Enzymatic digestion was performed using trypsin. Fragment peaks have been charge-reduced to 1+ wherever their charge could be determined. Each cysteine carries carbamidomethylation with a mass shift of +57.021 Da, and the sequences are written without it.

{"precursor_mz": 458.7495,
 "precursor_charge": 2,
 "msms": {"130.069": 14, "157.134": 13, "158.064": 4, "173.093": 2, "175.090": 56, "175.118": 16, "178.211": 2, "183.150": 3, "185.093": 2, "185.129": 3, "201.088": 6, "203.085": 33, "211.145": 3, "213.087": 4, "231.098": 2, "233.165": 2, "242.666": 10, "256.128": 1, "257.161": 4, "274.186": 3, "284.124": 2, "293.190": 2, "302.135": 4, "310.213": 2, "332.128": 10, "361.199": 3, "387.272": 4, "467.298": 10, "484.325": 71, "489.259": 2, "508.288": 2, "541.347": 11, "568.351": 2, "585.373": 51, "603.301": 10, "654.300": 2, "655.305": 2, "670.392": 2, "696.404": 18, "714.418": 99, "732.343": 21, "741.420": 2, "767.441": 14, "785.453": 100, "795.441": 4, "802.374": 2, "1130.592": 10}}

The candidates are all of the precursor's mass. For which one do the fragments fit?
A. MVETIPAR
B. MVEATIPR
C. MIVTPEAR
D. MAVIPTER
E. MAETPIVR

Chosen: E (MAETPIVR). Series b and y, matched ions: 2 for A, 2 for B, 2 for C, 4 for D and 11 for E.

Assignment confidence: firm
Peak assignments: 785.45 y7 | 714.42 y6 | 484.33 y4 | 175.09 a2 | 585.37 y5 | 203.09 b2 | 696.40 y6-18 | 175.12 y1 | 767.44 y7-18 | 332.13 b3 | 242.67 y4^2 | 467.30 y4-17 | 201.09 int(AE) | 302.14 int(AET) | 257.16 y2-17 | 387.27 y3 | 213.09 int(ET-18) | 274.19 y2 | 183.15 int(PI-28) | 211.15 int(PI) | 231.10 int(ET) | 293.19 y5^2 | 284.12 int(AET-18) | 568.35 y5-17 | 310.21 int(PIV) | 173.09 int(AE-28)